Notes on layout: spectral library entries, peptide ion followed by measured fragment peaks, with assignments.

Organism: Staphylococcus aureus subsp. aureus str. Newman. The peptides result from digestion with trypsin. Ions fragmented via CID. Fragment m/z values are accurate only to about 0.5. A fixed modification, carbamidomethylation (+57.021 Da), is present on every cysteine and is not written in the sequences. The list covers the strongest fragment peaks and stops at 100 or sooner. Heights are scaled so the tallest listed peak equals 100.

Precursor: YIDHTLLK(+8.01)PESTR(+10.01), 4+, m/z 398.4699
136.1 : 11 [immonium Y]
137.1 : 2
147.1 : 3
187.3 : 1
232.2 : 3
249.2 : 23 [a_2]
250.2 : 4
253.1 : 2
260.2 : 1
265.2 : 2
277.2 : 7 [b_2]
300.3 : 8
315.6 : 1
316.3 : 1
354.9 : 16 [y_9^3]
358.4 : 2
365.4 : 1
368.3 : 1
370.3 : 1
373.3 : 2
375.3 : 2
379.5 : 1
380.4 : 7
381.2 : 2
382.9 : 5
383.5 : 1
384.3 : 1
385.4 : 1
386.7 : 3
387.5 : 6
389.1 : 7
389.7 : 28
421.2 : 1
424.1 : 2
424.9 : 8 [y_7^2]
426.5 : 1
427.3 : 14
433.0 : 100
433.7 : 3
438.5 : 7
439.1 : 97 [y_11^3]
439.8 : 3
441.2 : 1
442.5 : 1
450.4 : 1
456.4 : 1
464.8 : 12
470.1 : 4
470.8 : 52
471.5 : 2
476.7 : 72 [y_12^3]
477.4 : 1
478.8 : 3
479.6 : 2
480.5 : 2
481.5 : 8 [y_8^2]
482.8 : 3
487.1 : 1
490.4 : 1
491.4 : 1
502.3 : 1
517.4 : 2
518.4 : 3
519.4 : 5
522.9 : 2
525.3 : 1
528.1 : 2
529.1 : 2 [b_4]
531.9 : 12 [y_9^2]
547.6 : 2
551.4 : 1
563.4 : 3
591.6 : 1
599.4 : 7 [y_5]
600.4 : 3
658.2 : 1
Reliability: high, 99%

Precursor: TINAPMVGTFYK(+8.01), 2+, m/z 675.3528
215.2 : 9 [b_2]
260.3 : 2
269.2 : 2
327.3 : 2
329.2 : 8 [b_3]
340.8 : 2
344.3 : 5
372.3 : 2
382.3 : 5 [b_4-H2O]
383.3 : 3
389.3 : 2
390.4 : 1
398.7 : 2
400.2 : 15 [b_4]
465.4 : 2 [y_3]
475.7 : 13 [y_8^2]
480.6 : 2
491.3 : 3
492.4 : 1
503.7 : 4
526.4 : 7
559.4 : 22 [y_10-H2O^2]
566.3 : 3 [y_4]
568.3 : 34 [y_10^2]
588.4 : 2
593.4 : 2
603.9 : 1
610.4 : 2 [b_6-H2O]
611.4 : 2
614.4 : 3
618.4 : 2
620.4 : 4
623.4 : 11 [y_5]
624.8 : 7
625.4 : 2
628.4 : 2 [b_6]
631.5 : 2
632.7 : 2
637.3 : 2
638.5 : 4
641.5 : 2
644.4 : 3
647.5 : 2
648.7 : 3
652.8 : 2
653.7 : 3
655.4 : 3
656.6 : 3
657.7 : 6
660.7 : 4
663.0 : 3
664.0 : 10
665.8 : 5
666.5 : 15 [parent-H2O^2]
680.6 : 2
708.0 : 1
709.3 : 3
710.2 : 10
712.4 : 23
713.4 : 4
722.5 : 7 [y_6]
727.4 : 4 [b_7]
766.4 : 2
767.1 : 5
777.7 : 2
789.9 : 1
810.7 : 2
823.8 : 7
828.8 : 2
830.0 : 2
840.3 : 3
841.3 : 3
853.6 : 4 [y_7]
859.5 : 26
860.5 : 3
876.2 : 4
879.9 : 2
880.6 : 8
893.4 : 2
908.7 : 2
924.7 : 2
932.7 : 1
949.5 : 10
950.6 : 100 [y_8]
961.4 : 3
1006.6 : 22
1007.5 : 5
1020.7 : 2
1021.6 : 16 [y_9]
1032.6 : 1
1090.6 : 9
1117.7 : 5 [y_10-H2O]
1118.7 : 3 [y_10-H2O iso1]
1134.8 : 7
1135.6 : 93 [y_10]
1136.5 : 8 [y_10 iso1]
1195.9 : 1
1203.6 : 8
1204.6 : 2
1259.9 : 2
Reliability: high, 99%

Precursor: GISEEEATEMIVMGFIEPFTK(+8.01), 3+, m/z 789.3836
499.7 : 7
500.4 : 94 [y_4]
501.6 : 8
532.4 : 6
539.5 : 17 [b_10^2 or y_9^2]
587.2 : 10
589.0 : 13 [y_10^2]
596.0 : 16 [b_11^2]
611.3 : 9 [y_5-H2O]
629.4 : 57 [y_5]
630.4 : 14 [y_5 iso1]
636.8 : 8
645.5 : 51 [b_12^2 or y_11^2]
646.5 : 6
677.5 : 15
689.4 : 7
690.5 : 10
697.6 : 7
711.2 : 8 [y_12^2 or b_13^2]
712.1 : 7
716.4 : 9 [b_7]
726.7 : 9
730.7 : 6
733.1 : 7
739.6 : 23 [b_14^2]
741.8 : 6
742.6 : 53 [y_6]
743.7 : 8 [y_6 iso1]
748.2 : 8
754.7 : 7
756.7 : 11
757.5 : 6
758.2 : 7
764.9 : 10
767.9 : 8
771.6 : 19
772.5 : 17
775.8 : 11 [y_13^2]
776.6 : 7
777.7 : 12
780.6 : 6
799.5 : 7
808.6 : 9
812.9 : 37 [b_15^2]
813.6 : 9
817.5 : 7 [b_8]
820.6 : 9
832.5 : 7
861.1 : 15
865.5 : 6
868.5 : 10
869.4 : 32 [b_16^2]
870.0 : 14
877.7 : 9
889.5 : 47 [y_7]
890.6 : 9 [y_7 iso1]
906.1 : 17
911.4 : 9
921.6 : 13
922.6 : 8
925.6 : 9
928.6 : 14 [y_8-H2O or b_9-H2O]
932.9 : 6
934.2 : 38 [b_17^2]
945.7 : 10
946.6 : 100 [y_8]
947.6 : 21 [y_8 iso1]
958.5 : 12
964.2 : 7
969.2 : 6
971.2 : 7
972.0 : 11
976.6 : 7
989.8 : 7
990.6 : 10 [y_17^2]
1005.8 : 6
1009.1 : 8
1027.4 : 6
1055.5 : 7
1059.7 : 6
1076.9 : 22
1077.6 : 61 [y_9]
1078.8 : 15 [y_9 iso1]
1089.9 : 6
1091.4 : 15
1098.8 : 13 [y_19^2]
1106.9 : 11 [b_20^2]
1119.5 : 6
1172.7 : 7 [b_11-H2O]
1174.4 : 6
1176.8 : 12 [y_10]
1190.6 : 51 [b_11]
1191.6 : 14 [b_11 iso1]
1223.0 : 6
1289.7 : 43 [y_11 or b_12]
1290.8 : 18
1420.9 : 6
1421.7 : 6
1477.8 : 10 [b_14]
1478.8 : 10 [b_14 iso1]
Reliability: high, 99%

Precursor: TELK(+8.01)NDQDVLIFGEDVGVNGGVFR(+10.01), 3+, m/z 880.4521
488.2 : 21
545.3 : 17 [y_5]
639.5 : 19 [b_11^2]
649.0 : 14
652.3 : 12
659.3 : 62 [y_6]
660.2 : 18 [y_6 iso1]
685.6 : 16
692.0 : 11
704.3 : 21
712.7 : 15
726.7 : 18
753.9 : 10
758.6 : 15 [y_7]
759.5 : 16
767.7 : 12
771.2 : 14
776.3 : 20
777.3 : 10
780.7 : 13
791.9 : 11
793.5 : 9
797.7 : 25
798.7 : 17
803.9 : 22
805.8 : 17
807.2 : 12
815.5 : 100 [y_8]
816.5 : 9 [y_8 iso1]
822.4 : 13
824.1 : 9
831.3 : 11
833.7 : 14
834.7 : 18
837.5 : 10 [b_7]
846.2 : 9
849.5 : 18
853.9 : 15
856.5 : 11
858.6 : 9
859.5 : 15
862.6 : 30
863.6 : 65 [b_15^2]
868.8 : 46
870.8 : 16
897.7 : 17
903.9 : 13
904.8 : 11
906.8 : 9
913.2 : 34 [b_16^2]
914.6 : 18 [y_9]
928.6 : 9
933.1 : 22
941.6 : 25 [b_17^2]
981.5 : 19
983.4 : 13
988.5 : 20
989.5 : 10
991.0 : 32 [b_18^2]
1000.2 : 10
1009.2 : 10
1013.8 : 12
1017.7 : 10
1028.4 : 12
1029.6 : 40 [y_10]
1030.6 : 10 [y_10 iso1]
1033.9 : 9
1039.7 : 11
1041.3 : 9
1046.1 : 10
1048.2 : 63 [b_19^2]
1051.6 : 19 [b_9]
1067.9 : 10
1068.7 : 15
1076.7 : 19 [b_20^2]
1081.4 : 11
1089.7 : 11
1105.2 : 41 [b_21^2]
1111.7 : 17
1137.9 : 9
1146.7 : 12 [b_10-H2O]
1154.9 : 60 [b_22^2]
1158.7 : 12 [y_11]
1163.8 : 10
1164.6 : 17 [b_10]
1198.1 : 18
1215.7 : 25 [y_12]
1216.7 : 12 [y_12 iso1]
1217.8 : 17
1218.9 : 19
1228.7 : 27
1229.5 : 13
1248.3 : 9
1277.7 : 33 [b_11]
1278.8 : 15 [b_11 iso1]
1285.4 : 10
1291.9 : 9
1362.7 : 10 [y_13]
1394.0 : 13
1426.2 : 9
Reliability: high, 99%